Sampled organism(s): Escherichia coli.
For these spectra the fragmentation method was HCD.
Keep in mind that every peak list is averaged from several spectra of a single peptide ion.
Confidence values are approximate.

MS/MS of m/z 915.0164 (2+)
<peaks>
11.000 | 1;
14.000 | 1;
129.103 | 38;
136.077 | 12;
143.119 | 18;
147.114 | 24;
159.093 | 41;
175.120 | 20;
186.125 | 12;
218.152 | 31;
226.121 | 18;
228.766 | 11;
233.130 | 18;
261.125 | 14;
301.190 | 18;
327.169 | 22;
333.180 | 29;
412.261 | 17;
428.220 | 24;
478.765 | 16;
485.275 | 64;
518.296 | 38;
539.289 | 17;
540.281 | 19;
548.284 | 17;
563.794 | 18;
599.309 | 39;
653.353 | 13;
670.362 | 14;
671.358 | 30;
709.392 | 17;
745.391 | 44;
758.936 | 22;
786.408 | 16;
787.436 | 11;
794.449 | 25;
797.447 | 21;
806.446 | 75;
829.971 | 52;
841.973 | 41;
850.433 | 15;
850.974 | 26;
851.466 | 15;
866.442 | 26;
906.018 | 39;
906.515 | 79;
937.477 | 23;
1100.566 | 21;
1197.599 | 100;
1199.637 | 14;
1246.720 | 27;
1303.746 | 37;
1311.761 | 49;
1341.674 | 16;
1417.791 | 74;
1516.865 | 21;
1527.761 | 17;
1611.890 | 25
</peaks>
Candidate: AVAAVNGPIAQALIGKDAK with a sodium ion in place of a proton (+21.982 Da); the site is not settled
Match probability: 0.99
Source protein: Enolase (eno, P0A6P9)
Position in protein: 67-85
Organism: Escherichia coli
Peak annotations:
mz,ion
129.103,y1-H2O
143.119,a2
147.114,y1
186.125,int(GK)
218.152,y2
412.261,b5
540.281,y5
653.353,y6
709.392,y14(2+)
758.936,y15(2+)
794.449,y16(2+)
797.447,b17-H2O(2+)
806.446,b17(2+)
829.971,y17(2+)
841.973,b18(2+)
906.018,parent-H2O(2+)
906.515,parent-NH3(2+)
1246.720,y12
1303.746,y13
1417.791,y14
1516.865,y15
1611.890,b17